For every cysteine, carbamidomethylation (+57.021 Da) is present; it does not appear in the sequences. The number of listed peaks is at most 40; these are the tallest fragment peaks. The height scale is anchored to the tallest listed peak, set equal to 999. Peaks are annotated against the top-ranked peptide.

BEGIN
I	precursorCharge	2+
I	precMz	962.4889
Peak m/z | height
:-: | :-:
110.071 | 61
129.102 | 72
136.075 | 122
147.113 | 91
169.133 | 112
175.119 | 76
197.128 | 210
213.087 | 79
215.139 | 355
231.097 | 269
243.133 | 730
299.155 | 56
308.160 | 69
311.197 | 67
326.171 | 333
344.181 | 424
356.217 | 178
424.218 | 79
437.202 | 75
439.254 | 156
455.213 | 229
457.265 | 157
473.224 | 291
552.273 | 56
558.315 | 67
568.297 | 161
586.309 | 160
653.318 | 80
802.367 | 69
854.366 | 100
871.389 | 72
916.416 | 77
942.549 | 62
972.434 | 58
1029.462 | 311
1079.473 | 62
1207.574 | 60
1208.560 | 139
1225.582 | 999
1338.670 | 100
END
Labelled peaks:
1225.582: y10
243.133: b2
344.181: internal EIT
215.139: a2
326.171: internal EIT-H2O
1029.462: y8
473.224: internal EITE
231.097: internal TE
197.128: internal PV
356.217: b3
568.297: b5-H2O
586.309: b5
457.265: b4
439.254: b4-H2O
1208.560: y10-NH3
136.075: imm Y
169.133: internal PV-CO
854.366: y6-NH3
1338.670: y11
147.113: y1
653.318: y5
424.218: y3
213.087: internal TE-H2O
129.102: y1-H2O
871.389: y6
558.315: a5
1207.574: y10-H2O
972.434: y7
552.273: y4
Sequences that fit:
1. IEITELPVGTW[Dioxidation]TQNYK [90%]
Modified residues: dioxidation on W11; Chemical formula: C87H134N20O29; Precursor error: +0.4 ppm; Share of listed intensity explained: 87%; Bonds covered: 12 of 15; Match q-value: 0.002; Neutral mass: 1922.963 Da; Order not shown by the fragments: I1-E2, P7-V8, N14-Y15

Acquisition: The study covers Spodoptera frugiperda and Trichoplusia ni. Recorded for this sample: strain: Sf21; material: cells; extract: tryptic peptides, high pH reversed-phase prefractionated; method: MaxQuant Andromeda peak list, HCD FTMS. The proteins had been digested by trypsin. Fragment peaks have been charge-reduced to 1+ wherever their charge could be determined.